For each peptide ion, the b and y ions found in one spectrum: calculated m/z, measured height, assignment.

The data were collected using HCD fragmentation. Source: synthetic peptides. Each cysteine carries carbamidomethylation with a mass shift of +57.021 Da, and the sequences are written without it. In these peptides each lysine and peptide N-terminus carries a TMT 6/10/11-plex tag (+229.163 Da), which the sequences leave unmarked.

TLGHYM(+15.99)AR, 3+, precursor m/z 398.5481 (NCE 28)
(175.12 6.0) <y1>
(246.16 7.0) <y2>
(278.63 3.0) <y4²⁺>
(319.69 40.0) <b4²⁺>
(331.22 10.0) <b1>
(347.16 11.0) <y5²⁺>
(375.67 3.0) <y6²⁺>
(393.19 13.0) <y3>
(401.23 8.0) <b5²⁺>
(432.21 1.0) <y7²⁺>
(444.30 12.0) <b2>
(474.74 4.0) <b6²⁺>
(501.32 100.0) <b3>
(510.26 2.0) <b7²⁺>
(556.25 28.0) <y4>
(638.38 15.0) <b4>
(693.31 2.0) <y5>
(750.34 1.0) <y6>

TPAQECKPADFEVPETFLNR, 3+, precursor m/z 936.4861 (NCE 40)
(175.12 54.0) <y1>
(289.16 10.0) <y2>
(331.22 100.0) <b1>
(402.25 10.0) <y3>
(428.27 3.0) <b2>
(499.31 18.0) <b3>
(549.31 15.0) <y4>
(627.37 16.0) <b4>
(637.35 20.0) <b7²⁺>
(650.36 44.0) <y5>
(685.88 3.0) <b8²⁺>
(721.40 4.0) <b9²⁺>
(756.41 17.0) <b5>
(778.91 41.0) <b10²⁺>
(779.40 27.0) <y6>
(852.45 12.0) <b11²⁺>
(876.46 71.0) <y7>
(916.97 32.0) <b12²⁺>
(946.51 3.0) <y14²⁺>
(966.50 8.0) <b13²⁺>
(975.53 30.0) <y8>
(1026.52 2.0) <y15²⁺>
(1079.55 3.0) <b15²⁺>
(1104.57 11.0) <y9>
(1239.12 4.0) <y19²⁺>
(1251.64 52.0) <y10>
(1366.66 7.0) <y11>
(1437.70 5.0) <y12>
(1534.75 34.0) <y13>

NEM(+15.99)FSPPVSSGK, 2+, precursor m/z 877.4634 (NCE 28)
(344.21 19.0) <b1>
(376.28 11.0) <y1>
(402.24 1.0) <y6²⁺>
(433.30 16.0) <y2>
(450.77 9.0) <y7²⁺>
(473.26 35.0) <b2>
(520.33 15.0) <y3>
(607.36 30.0) <y4>
(620.29 10.0) <b3>
(706.43 4.0) <y5>
(767.36 9.0) <b4>
(803.48 23.0) <y6>
(854.39 16.0) <b5>
(900.54 100.0) <y7>
(987.57 24.0) <y8>
(1134.64 12.0) <y9>
(1147.57 3.0) <b8>

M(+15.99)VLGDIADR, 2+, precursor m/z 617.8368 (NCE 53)
(175.12 100.0) <y1>
(290.15 6.0) <y2>
(361.18 6.0) <y3>
(377.21 5.0) <b1>
(474.27 30.0) <y4>
(476.27 3.0) <b2>
(646.32 2.0) <y6>
(759.40 1.0) <y7>
(858.47 1.0) <y8>

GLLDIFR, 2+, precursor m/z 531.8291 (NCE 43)
(175.12 94.0) <y1>
(287.19 18.0) <b1>
(322.19 11.0) <y2>
(400.28 26.0) <b2>
(435.27 74.0) <y3>
(513.36 14.0) <b3>
(550.30 4.0) <y4>
(628.39 100.0) <b4>
(663.38 3.0) <y5>
(741.47 10.0) <b5>
(776.47 2.0) <y6>

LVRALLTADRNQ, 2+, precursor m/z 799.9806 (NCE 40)
(147.08 28.0) <y1>
(261.12 14.0) <y2>
(343.25 84.0) <b1>
(417.22 100.0) <y3>
(442.32 29.0) <b2>
(448.32 6.0) <b6²⁺>
(498.84 9.0) <b7²⁺>
(534.36 7.0) <b8²⁺>
(579.32 5.0) <y10²⁺>
(591.87 85.0) <b9²⁺>
(598.42 22.0) <b3>
(603.28 7.0) <y5>
(628.86 5.0) <y11²⁺>
(669.92 42.0) <b10²⁺>
(704.33 5.0) <y6>
(726.95 33.0) <b11²⁺>
(817.42 12.0) <y7>
(895.63 6.0) <b6>
(930.50 13.0) <y8>
(1001.54 25.0) <y9>
(1067.71 7.0) <b8>
(1182.74 55.0) <b9>